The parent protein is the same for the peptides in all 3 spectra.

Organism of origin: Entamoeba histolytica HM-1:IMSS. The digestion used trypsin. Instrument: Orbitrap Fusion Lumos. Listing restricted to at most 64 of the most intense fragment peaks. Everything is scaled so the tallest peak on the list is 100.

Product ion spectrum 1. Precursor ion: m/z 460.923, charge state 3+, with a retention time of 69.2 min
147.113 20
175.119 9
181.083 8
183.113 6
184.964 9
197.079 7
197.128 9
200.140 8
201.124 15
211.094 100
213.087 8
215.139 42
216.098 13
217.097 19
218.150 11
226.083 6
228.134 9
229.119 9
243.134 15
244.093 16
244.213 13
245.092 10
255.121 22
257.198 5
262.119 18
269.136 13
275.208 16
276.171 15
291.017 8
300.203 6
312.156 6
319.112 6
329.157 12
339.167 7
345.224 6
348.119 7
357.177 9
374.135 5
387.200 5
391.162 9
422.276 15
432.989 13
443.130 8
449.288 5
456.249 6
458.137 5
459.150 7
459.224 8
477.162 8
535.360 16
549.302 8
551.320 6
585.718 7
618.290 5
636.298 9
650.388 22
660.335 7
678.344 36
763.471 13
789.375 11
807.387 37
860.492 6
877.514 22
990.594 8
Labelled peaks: 877.51 = y7, 650.39 = y5, 147.11 = y1, 262.12 = b2, 535.36 = y4, 275.21 = y2, 422.28 = y3, 763.47 = y6, 245.09 = b2-NH3, 391.16 = b3, 357.18 = NEL internal, 990.59 = y8, 339.17 = NEL-H2O internal, 860.49 = y7-NH3, 551.32 = y9-H2O++, 456.25 = LNLD internal, 374.14 = b3-NH3, 257.20 = y2-H2O, 618.29 = b5
Matches: {"FNELNLDLFKK": 0.99}

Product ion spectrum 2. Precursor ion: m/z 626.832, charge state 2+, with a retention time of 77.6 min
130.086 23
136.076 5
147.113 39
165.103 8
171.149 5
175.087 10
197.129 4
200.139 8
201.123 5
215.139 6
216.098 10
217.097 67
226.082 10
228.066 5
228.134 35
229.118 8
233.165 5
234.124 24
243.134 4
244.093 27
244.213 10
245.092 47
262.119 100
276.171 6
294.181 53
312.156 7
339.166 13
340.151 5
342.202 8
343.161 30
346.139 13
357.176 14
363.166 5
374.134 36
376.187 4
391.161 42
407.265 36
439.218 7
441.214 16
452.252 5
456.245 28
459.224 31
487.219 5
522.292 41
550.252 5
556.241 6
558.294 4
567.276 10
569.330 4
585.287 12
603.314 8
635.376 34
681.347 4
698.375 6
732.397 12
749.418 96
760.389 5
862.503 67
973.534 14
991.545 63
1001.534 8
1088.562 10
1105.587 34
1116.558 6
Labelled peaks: 262.12 = b2, 749.42 = y6, 862.50 = y7, 991.55 = y8, 294.18 = y2, 245.09 = b2-NH3, 391.16 = b3, 522.29 = y4, 147.11 = y1, 407.27 = y3, 374.13 = b3-NH3, 228.13 = LN internal, 1105.59 = y9, 635.38 = y5, 343.16 = NLD internal, 456.25 = LNLD internal, 244.09 = NE internal, 234.12 = a2, 130.09 = y1-NH3, 973.53 = y8-H2O, 357.18 = NEL internal, 339.17 = NEL-H2O internal, 732.40 = y6-NH3, 216.10 = NE-CO internal, 226.08 = NE-H2O internal, 342.20 = LDL internal, 200.14 = LN-CO internal, 229.12 = LD internal, 276.17 = y2-H2O, 215.14 = EL-CO internal, 201.12 = LD-CO internal, 363.17 = a3, 487.22 = b4-NH3, 243.13 = EL internal, 376.19 = DLF internal
Matches: {"FNELNLDLFK": 0.99}

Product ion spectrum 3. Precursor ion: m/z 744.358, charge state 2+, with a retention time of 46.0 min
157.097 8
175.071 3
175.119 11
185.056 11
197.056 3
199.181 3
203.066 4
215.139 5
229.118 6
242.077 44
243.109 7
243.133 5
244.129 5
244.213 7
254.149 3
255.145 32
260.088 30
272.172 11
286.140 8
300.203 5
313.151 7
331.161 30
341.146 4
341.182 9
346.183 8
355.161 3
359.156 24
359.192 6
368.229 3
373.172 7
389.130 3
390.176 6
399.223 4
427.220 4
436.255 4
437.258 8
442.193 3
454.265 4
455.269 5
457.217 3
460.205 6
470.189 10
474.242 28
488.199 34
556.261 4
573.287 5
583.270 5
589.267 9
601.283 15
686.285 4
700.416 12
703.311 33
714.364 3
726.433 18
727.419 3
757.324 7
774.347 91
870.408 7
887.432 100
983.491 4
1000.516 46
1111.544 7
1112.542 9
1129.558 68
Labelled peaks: 887.43 = y8, 774.35 = y7, 1129.56 = y10, 1000.52 = y9, 242.08 = b3-H2O, 488.20 = b5, 703.31 = y6, 331.16 = a4, 260.09 = b3, 474.24 = y4, 359.16 = b4, 601.28 = b6, 175.12 = y1, 185.06 = b2-H2O, 470.19 = b5-H2O, 589.27 = y5, 1112.54 = y10-H2O M+1, 286.14 = GVE internal, 346.18 = y3, 157.10 = GV internal, 373.17 = SGVE internal, 870.41 = y8-NH3, 757.32 = y7-NH3, 1111.54 = y10-H2O, 460.21 = a5, 229.12 = VE internal, 583.27 = b6-H2O, 215.14 = EI-CO internal, 244.13 = SGV internal, 243.13 = EI internal, 573.29 = a6, 203.07 = b2, 341.15 = b4-H2O, 686.29 = y6-NH3, 983.49 = y9-NH3, 399.22 = GVEI internal, 457.22 = y4-NH3, 714.36 = b7, 175.07 = a2
Matches: {"DSGVEIIANDQGNR": 0.99}

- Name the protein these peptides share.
  Heat shock protein 70 family (EHI_001950, C4M5K9).

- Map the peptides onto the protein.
  DSGVEIIANDQGNR (37-50), FNELNLDLFK (315-324), FNELNLDLFKK (315-325).

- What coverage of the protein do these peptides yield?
  25/660 residues (4%).